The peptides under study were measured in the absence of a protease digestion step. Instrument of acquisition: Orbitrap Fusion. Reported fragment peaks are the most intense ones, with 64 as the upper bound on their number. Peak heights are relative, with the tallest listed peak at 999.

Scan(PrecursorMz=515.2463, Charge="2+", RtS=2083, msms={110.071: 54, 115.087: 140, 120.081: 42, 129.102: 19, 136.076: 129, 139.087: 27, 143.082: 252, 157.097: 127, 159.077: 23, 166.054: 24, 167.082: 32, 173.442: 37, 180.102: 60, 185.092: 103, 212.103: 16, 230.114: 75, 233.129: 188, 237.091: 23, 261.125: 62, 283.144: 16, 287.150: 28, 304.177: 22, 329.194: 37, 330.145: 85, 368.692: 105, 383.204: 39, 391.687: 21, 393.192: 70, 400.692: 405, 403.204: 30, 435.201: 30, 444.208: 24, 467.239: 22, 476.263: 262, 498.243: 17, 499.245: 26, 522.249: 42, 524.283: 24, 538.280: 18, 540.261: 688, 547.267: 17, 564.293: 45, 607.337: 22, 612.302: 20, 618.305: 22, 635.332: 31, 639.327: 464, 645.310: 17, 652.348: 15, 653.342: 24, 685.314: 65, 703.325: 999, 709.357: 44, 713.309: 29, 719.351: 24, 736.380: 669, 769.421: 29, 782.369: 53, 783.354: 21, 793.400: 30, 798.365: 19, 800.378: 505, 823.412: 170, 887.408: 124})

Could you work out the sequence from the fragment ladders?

For precursor m/z 515.2463 and charge 2+: neutral mass 1028.478 Da.

y series, C-terminal residue first, counted from water plus a proton (19.018):
y1 166.054: +147.036 = M(+15.99)
y2 237.091: +71.037 = A
y3 393.192: +156.101 = R
y4 540.261: +147.069 = F
y5 703.325: +163.064 = Y
y6 800.378: +97.053 = P
y7 887.408: +87.030 = S
Step from the last y ion to MH+: 142.08 = a gap consistent with A + A

b ladder (N-terminus first), start = proton (1.007):
b2 143.082: +142.075 = a gap consistent with A + A
b3 230.114: +87.032 = S
b? 793.400: +563.286 = unidentified residues
Taking water and the last b ion from MH+ leaves 218.07 = possibly A + M(+15.99), or M + S

The steps fix (142.075 Da)SPYFRAM(ox), where a mass stands for residues that they leave open.

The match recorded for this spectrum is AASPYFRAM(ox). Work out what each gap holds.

142.075 Da is AA, whose residues add up to 142.074.
Peptide mass: 1028.475 Da (calculated).

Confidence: 0.99
Peak labels:
ion	m/z
y5	703.325
y4	540.261
y6-CH4SO	736.380
y6	800.378
y5-CH4SO	639.327
y6++	400.692
y4-CH4SO	476.263
b2	143.082
int PY-CO	233.129
y7-CH4SO	823.412
a2	115.087
immonium Y	136.076
int SP-CO	157.097
y7	887.408
y6-CH4SO++	368.692
int SP	185.092
b3	230.114
y3	393.192
int PY	261.125
int PYFR	564.293
immonium F	120.081
y4-H2O	522.249
y3-CH4SO	329.194
int SP-H2O	167.082
int PYFRA	635.332
b7	793.400
y7-H2O++	435.201
y1	166.054
y7++	444.208
int AS	159.077
y2	237.091
int YFR	467.239
int FR	304.177
y6-NH3	783.354
int YFRA	538.280
b3-H2O	212.103